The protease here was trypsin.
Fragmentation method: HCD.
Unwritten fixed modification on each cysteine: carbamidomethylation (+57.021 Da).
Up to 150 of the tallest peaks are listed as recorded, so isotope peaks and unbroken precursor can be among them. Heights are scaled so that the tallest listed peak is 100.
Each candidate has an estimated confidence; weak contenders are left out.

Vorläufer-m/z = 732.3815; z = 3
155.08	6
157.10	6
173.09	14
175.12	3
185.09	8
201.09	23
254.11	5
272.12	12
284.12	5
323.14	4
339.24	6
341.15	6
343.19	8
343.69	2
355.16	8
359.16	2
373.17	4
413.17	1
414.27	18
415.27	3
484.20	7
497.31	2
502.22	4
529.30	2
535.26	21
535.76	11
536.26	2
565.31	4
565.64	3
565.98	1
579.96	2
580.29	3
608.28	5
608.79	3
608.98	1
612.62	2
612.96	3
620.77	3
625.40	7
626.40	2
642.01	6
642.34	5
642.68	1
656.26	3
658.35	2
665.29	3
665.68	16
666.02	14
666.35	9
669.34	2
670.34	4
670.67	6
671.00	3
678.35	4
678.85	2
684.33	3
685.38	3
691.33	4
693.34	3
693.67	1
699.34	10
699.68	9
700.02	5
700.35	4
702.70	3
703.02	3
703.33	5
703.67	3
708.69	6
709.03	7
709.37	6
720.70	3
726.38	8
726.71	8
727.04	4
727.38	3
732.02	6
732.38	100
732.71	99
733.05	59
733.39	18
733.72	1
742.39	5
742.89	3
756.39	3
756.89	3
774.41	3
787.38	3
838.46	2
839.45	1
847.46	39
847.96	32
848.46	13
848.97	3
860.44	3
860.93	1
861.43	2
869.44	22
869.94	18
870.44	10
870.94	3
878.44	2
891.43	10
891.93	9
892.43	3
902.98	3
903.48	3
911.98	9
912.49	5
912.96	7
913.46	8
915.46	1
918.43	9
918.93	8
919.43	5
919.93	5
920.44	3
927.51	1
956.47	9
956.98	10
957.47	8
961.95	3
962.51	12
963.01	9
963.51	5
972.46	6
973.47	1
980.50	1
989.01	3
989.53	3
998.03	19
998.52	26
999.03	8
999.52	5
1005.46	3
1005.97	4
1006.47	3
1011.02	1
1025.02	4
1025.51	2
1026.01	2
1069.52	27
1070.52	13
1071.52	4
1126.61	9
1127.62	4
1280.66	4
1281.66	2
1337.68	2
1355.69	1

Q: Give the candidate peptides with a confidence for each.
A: AEATEPLKSAKPGQEEDGPLK
Confidence: 99%

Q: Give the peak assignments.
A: internal-PG = 155.08 | a2 = 173.09 | b2 = 201.09 | b3-H2O = 254.11 | b3 = 272.12 | y3-H2O = 339.24 | b4-H2O = 355.16 | b4 = 373.17 | y4 = 414.27 | y4 M+1 = 415.27 | b5-H2O = 484.20 | internal-PLKSA = 497.31 | b5 = 502.22 | y5 = 529.30 | y10++ = 535.26 | y10++ M+1 = 535.76 | y10++ M+2 = 536.26 | internal-PLKSAK = 625.40 | internal-PLKSAK M+1 = 626.40 | y18+++ = 642.01 | y18+++ M+1 = 642.34 | y18+++ M+2 = 642.68 | internal-PGQEED = 656.26 | y6 = 658.35 | y19+++ = 665.68 | y19+++ M+1 = 666.02 | y19+++ M+2 = 666.35 | y13-H2O++ = 669.34 | y13++ = 678.35 | y13++ M+1 = 678.85 | precursor-H2O+++ = 726.38 | precursor-H2O+++ M+1 = 726.71 | precursor-H2O+++ M+2 = 727.04 | precursor-H2O+++ M+3 = 727.38 | precursor+++ = 732.38 | precursor+++ M+1 = 732.71 | precursor+++ M+2 = 733.05 | y14++ = 742.39 | y14++ M+1 = 742.89 | y7 = 787.38 | y16-H2O++ = 838.46 | y16++ = 847.46 | y16++ M+1 = 847.96 | y16++ M+2 = 848.46 | y16++ M+3 = 848.97 | b17++ = 891.43 | b17++ M+1 = 891.93 | b17++ M+2 = 892.43 | y17-H2O++ = 902.98 | y17-H2O++ M+1 = 903.48 | y17++ = 911.98 | y17++ M+1 = 912.49 | y8 = 915.46 | y18++ = 962.51 | y18++ M+1 = 963.01 | y18++ M+2 = 963.51 | y9 = 972.46 | y9 M+1 = 973.47 | b10-H2O = 980.50 | y19-H2O++ = 989.01 | y19++ = 998.03 | b10 = 998.52 | b10 M+1 = 999.52 | b20++ = 1025.02 | b20++ M+1 = 1025.51 | b20++ M+2 = 1026.01 | y10 = 1069.52 | y10 M+1 = 1070.52 | y10 M+2 = 1071.52 | b11 = 1126.61 | y13-H2O = 1337.68 | y13 = 1355.69